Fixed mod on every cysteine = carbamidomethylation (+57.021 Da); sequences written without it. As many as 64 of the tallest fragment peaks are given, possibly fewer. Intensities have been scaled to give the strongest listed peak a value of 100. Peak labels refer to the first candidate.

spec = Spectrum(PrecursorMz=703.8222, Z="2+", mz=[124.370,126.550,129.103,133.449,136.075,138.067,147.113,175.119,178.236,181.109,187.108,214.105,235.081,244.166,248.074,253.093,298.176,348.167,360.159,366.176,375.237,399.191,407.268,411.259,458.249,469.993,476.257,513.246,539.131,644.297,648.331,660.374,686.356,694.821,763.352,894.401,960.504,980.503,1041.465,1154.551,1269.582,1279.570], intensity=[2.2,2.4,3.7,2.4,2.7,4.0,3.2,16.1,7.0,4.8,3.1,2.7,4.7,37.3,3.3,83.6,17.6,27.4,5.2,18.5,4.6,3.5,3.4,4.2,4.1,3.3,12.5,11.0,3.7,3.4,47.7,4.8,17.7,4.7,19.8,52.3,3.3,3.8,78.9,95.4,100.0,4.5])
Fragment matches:
- y1, 175.12
- b2-H2O, 235.08
- b2, 253.09
- b3-H2O, 348.17
- b3, 366.18
- y3, 375.24
- b4, 513.25
- b5, 644.30
- y6, 648.33
- p-H2O++, 694.82
- y7, 763.35
- y8, 894.40
- y9, 1041.47
- y10, 1154.55
- y11, 1269.58
Proposed peptide: HDLFMDSGESIR
Reliability: very strong, 99%
Modified residues: none
Calculated mass: 1405.6296 Da
Mass error: +0.2 ppm
Share of listed intensity explained: 77%
Residues the ladder does not order: S7-E9, S10-I11

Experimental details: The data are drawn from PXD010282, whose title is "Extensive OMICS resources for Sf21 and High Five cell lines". Species listed for the study: Spodoptera frugiperda and Trichoplusia ni. The sample: strain: High Five; material: cells; extract: tryptic peptides, high pH reversed-phase prefractionated; method: MaxQuant Andromeda peak list, HCD FTMS. Digestion of the proteins employed trypsin. Where isotope peaks gave a fragment's charge, it was converted to its singly charged m/z.